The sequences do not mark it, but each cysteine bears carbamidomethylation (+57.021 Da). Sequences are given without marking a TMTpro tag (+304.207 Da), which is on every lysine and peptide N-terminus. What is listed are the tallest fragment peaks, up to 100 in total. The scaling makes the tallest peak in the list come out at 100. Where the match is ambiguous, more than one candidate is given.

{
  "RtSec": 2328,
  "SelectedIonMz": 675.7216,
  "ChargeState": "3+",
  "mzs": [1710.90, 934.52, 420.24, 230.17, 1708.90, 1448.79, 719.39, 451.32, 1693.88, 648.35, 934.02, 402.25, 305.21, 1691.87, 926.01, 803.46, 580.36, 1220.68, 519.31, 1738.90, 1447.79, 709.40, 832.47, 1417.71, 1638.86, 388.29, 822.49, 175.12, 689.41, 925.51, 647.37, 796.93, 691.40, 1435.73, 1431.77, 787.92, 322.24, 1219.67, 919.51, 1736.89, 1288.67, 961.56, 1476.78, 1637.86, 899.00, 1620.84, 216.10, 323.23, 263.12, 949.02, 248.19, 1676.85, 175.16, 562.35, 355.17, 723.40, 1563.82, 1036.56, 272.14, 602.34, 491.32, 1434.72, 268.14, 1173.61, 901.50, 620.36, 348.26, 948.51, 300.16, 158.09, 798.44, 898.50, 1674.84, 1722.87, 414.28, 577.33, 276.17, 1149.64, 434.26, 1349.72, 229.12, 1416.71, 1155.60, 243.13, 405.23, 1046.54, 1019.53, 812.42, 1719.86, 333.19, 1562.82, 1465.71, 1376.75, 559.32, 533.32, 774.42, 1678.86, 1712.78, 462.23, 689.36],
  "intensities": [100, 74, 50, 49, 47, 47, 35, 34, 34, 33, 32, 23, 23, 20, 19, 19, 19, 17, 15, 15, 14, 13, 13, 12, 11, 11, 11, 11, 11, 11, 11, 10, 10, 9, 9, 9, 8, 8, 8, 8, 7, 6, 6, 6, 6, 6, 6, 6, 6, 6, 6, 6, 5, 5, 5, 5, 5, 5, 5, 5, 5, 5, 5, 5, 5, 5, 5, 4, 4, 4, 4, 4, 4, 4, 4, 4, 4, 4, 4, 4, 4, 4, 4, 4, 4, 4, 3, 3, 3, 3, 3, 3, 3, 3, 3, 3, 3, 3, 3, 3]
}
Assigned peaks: 451.32 is y1; 580.36 is y2; 709.40 is y3; 822.49 is y4; 689.41 is y9++; 803.46 is y11++; 420.24 is b1; 519.31 is b2; 648.35 is b3; 719.39 is b4; 832.47 is b5; 919.51 is b6; 602.34 is b8++; 723.40 is b10++; 787.92 is b11++; 562.35 is y2-H2O; 691.40 is y3-H2O; 961.56 is y5-NH3; 901.50 is b6-H2O; 491.32 is a2; 620.36 is a3; 300.16 is internal-VEA; 305.21 is intact tag
Best match: DVEALSQRLEEK
Confidence: secure, 99%
Molecular formula: C75[13C]14H151N19[15N]4O29
Matched intensity: 29%
Bond coverage: 10 of 11
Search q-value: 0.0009
Source protein: Myosin-10 (Myh10, Q9JLT0)
Protein positions: 1400-1411
Precursor neutral mass: 2024.143 Da
Residues whose order the peaks leave open: Q7-R8

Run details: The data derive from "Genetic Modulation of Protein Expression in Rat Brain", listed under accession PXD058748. The analysed material came from Rattus norvegicus. Sample conditions: material: whole brain. The enzyme used for digestion was trypsin. Instrument used: Orbitrap Fusion. Fragmentation used: HCD.